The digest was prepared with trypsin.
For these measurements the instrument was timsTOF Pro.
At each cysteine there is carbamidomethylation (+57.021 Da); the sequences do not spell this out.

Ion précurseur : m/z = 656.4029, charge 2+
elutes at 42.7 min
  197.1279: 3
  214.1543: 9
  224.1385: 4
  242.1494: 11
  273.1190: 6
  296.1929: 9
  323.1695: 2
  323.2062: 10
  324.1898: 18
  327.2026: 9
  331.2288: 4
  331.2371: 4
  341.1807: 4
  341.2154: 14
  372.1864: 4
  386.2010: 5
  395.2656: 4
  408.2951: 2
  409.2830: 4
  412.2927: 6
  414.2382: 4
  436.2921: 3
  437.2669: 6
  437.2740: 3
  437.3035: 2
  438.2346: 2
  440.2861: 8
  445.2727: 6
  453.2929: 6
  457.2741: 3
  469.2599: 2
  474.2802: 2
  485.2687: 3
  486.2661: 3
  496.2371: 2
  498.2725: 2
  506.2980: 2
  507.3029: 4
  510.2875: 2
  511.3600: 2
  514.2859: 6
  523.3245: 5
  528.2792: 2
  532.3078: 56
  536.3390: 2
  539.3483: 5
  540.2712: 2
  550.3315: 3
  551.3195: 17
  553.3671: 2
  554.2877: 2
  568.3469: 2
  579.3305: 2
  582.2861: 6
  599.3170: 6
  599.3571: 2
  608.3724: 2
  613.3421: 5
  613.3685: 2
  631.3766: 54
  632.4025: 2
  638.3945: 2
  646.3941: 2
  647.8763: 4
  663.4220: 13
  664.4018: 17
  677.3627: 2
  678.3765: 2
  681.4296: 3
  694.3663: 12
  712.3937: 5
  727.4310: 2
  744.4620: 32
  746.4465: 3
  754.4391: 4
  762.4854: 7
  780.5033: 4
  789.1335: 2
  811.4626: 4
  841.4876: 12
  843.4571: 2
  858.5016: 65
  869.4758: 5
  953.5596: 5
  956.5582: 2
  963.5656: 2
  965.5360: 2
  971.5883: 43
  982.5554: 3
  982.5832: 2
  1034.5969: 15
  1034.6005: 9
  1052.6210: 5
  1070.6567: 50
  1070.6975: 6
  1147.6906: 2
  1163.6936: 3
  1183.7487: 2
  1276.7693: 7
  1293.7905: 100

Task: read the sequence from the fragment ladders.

The 2+ precursor ion, m/z 656.4029, has neutral mass 1310.791 Da.

Stepping through the y ions from the C-terminus, beginning from water plus a proton (19.018):
y ion 331.2371: +312.2193 = a gap consistent with R + R
y ion 445.2727: +114.0356 = N
y ion 532.3078: +87.0351 = S
y ion 631.3766: +99.0688 = V
y ion 744.4620: +113.0854 = L/I
y ion 858.5016: +114.0396 = N
y ion 971.5883: +113.0867 = L/I
y ion 1070.6567: +99.0684 = V
y ion 1183.7487: +113.0920 = L/I
Between the last y ion and the whole peptide (MH+): 128.05 = Q

The b series is read from the N-terminus and starts from a proton (1.007):
b2 242.1494: +241.1421 = a gap, perhaps L/I + Q
b3 341.2154: +99.0660 = V
b5 568.3469: +227.1315 = a gap, perhaps A + R, or L/I + N, or Q + V
b6 681.4296: +113.0827 = L/I
b7 780.5033: +99.0737 = V
b ion 1052.6210: +272.1177 = a gap that this step does not resolve
How far from the last b ion to MH+ minus water? 241.17 = a gap, perhaps K + L/I

Given the precursor mass, the b ion at 1052.6210 and the y ion at 331.2371 break bonds that are 71.05 apart: A

Combined: QLVLNLVSNA[241.17]. These steps give only the mass of each gap. Leu and Ile weigh the same, so both are written L.

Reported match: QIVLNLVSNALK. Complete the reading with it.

241.17: LK, 241.179 by calculation
Its calculated mass is 1310.792 Da, and the precursor gives 1310.791.

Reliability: almost certain, 99%
Ions assigned: y3 +ALK at 331.2371, y4 +N at 445.2727, y5 +S at 532.3078, y6 +V at 631.3766, y7 +L at 744.4620, y8 +N at 858.5016, y9 +L at 971.5883, y10 +V at 1070.6567, y11 +I at 1183.7487, b2 +QI at 242.1494, b3 +V at 341.2154, b5 +LN at 568.3469, b6 +L at 681.4296, b7 +V at 780.5033, b10 +SNA at 1052.6210, y6-H2O at 613.3685, y7-NH3 at 727.4310, y8-NH3 at 841.4876, b2-H2O at 224.1385, b3-H2O at 323.2062, b3-NH3 at 324.1898, b4-H2O at 436.2921, b4-NH3 at 437.2740, b5-H2O at 550.3315, b5-NH3 at 551.3195, b6-H2O at 663.4220, b6-NH3 at 664.4018, b7-H2O at 762.4854, b9-H2O at 963.5656, b10-H2O at 1034.6005, b11-H2O at 1147.6906, a2 at 214.1543, SNA internal at 273.1190, VLN internal at 327.2026, VSNA internal at 372.1864, SNAL internal at 386.2010, IVLN internal at 440.2861